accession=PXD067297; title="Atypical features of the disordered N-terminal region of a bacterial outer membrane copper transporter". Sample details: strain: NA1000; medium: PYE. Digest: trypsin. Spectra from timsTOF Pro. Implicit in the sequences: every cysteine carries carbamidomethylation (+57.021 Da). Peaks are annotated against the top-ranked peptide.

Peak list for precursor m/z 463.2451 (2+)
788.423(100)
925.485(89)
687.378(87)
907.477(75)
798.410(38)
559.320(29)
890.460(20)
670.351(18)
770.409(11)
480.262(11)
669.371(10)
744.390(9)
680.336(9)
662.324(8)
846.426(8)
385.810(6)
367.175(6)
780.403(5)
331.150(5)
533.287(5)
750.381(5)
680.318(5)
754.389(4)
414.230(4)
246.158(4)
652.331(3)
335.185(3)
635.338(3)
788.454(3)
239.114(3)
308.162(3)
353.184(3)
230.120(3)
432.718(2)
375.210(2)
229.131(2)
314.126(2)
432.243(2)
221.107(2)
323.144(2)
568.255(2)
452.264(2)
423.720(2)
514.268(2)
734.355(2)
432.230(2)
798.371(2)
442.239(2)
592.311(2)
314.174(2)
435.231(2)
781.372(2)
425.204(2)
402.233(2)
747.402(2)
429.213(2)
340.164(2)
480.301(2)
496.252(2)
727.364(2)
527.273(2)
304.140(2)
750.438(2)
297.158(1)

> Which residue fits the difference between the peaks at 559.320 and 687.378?
The match is glutamine (Q): gap 128.058, residue mass 128.059.

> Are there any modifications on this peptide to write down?
Modifications to report: none.

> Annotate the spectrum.
mz,ion
246.158,y2 +AR
559.320,y5 +IAE
687.378,y6 +Q
788.423,y7 +T
239.114,b2 +HT
367.175,b3 +Q
480.262,b4 +I
680.336,b6 +AE
229.131,y2-NH3
429.213,y4-NH3
669.371,y6-H2O
670.351,y6-NH3
335.185,y6-H2O²⁺
770.409,y7-H2O
221.107,b2-H2O
533.287,b5-H2O
662.324,b6-H2O
734.355,b7-NH3
452.264,a4
925.485,precursor

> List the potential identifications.
HTQIAEAR
Assignment confidence: 99%

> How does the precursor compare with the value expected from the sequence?
Calc. m/z 463.2461, error -2.2 ppm.